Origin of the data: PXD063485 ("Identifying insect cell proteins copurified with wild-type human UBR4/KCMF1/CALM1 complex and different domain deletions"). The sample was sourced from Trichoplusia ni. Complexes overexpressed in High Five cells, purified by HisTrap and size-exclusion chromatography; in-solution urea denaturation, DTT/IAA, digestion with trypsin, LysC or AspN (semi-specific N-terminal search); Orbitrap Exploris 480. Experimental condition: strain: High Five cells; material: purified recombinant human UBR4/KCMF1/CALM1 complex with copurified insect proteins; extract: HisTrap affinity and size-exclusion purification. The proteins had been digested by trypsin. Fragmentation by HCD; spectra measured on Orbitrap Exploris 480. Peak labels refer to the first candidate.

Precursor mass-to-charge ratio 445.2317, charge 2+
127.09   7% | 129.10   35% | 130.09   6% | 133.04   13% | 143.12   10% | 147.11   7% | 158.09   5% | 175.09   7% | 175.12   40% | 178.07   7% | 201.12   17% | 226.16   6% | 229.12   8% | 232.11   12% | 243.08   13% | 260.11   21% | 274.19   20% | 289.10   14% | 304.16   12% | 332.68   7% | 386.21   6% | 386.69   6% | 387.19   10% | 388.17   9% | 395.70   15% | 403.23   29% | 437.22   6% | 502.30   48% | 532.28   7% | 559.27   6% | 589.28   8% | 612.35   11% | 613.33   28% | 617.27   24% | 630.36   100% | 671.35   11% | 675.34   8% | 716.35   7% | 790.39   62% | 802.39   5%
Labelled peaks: y1 175.12; y2 304.16; y3 403.23; y4 502.30; y5 630.36; y6 790.39; y6²⁺ 395.70; b2 260.11; b3 388.17; y1-NH3 158.09; y3-NH3 386.21; y5-H2O 612.35; y5-NH3 613.33; y6-H2O²⁺ 386.69; y6-NH3²⁺ 387.19; a2 232.11; internal-VE-CO 201.12; internal-VE 229.12; internal-C(+57.02)Q 289.10; imm C(cam) 133.04
Possible sequences:
#1 VC(+57.02)QVVER (99%)
Formula: C36H64N12O12S | Mass error: +0.1 ppm | Bonds covered: 6 of 6 | Protein: Eukaryotic translation initiation factor 3 subunit C (LOC113503061, A0A7E5WK01) | Measured neutral mass: 888.449 Da